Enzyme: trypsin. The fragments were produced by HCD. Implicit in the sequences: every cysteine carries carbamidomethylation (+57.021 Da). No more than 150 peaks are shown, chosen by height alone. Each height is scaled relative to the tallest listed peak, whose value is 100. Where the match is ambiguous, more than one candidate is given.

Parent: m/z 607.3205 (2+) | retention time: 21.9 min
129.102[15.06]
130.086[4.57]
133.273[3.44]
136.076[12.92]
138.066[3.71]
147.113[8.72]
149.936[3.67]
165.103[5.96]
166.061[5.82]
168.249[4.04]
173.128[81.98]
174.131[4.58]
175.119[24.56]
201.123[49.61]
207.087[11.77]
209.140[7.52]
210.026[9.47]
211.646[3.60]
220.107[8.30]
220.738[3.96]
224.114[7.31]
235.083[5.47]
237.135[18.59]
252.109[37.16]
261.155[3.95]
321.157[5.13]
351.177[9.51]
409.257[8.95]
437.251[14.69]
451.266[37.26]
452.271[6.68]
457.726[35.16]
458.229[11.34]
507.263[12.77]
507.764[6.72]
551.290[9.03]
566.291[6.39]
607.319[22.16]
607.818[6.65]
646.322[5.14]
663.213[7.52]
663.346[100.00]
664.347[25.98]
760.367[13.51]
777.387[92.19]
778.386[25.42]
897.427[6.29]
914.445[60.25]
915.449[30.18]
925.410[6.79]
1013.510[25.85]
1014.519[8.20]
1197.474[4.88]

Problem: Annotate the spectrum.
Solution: y1 +R 175.119, y3 +IY 451.266, y4 +D 566.291, y5 +P 663.346, y6 +N 777.387, y7 +H 914.445, y7++ 457.726, y8 +V 1013.510, y8++ 507.263, b2 +SI 201.123, b4 +VH 437.251, b5 +N 551.290, y2-NH3 321.157, y5-NH3 646.322, y6-NH3 760.367, y7-NH3 897.427, a2 173.128, a4 409.257, precursor++ 607.319, int. VH-CO 209.140, int. HN-CO 224.114, int. VH 237.135, int. HN 252.109, int. VHN 351.177, imm. Y 136.076, a2 13C 174.131, y3 13C 452.271, y7++ 13C 458.229, y8++ 13C 507.764, precursor++ 13C 607.818, y5 13C 664.347, y6 13C 778.386, y7 13C 915.449, y8 13C 1014.519

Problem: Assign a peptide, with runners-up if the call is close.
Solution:
1. SIVHNPDIYR | 0.99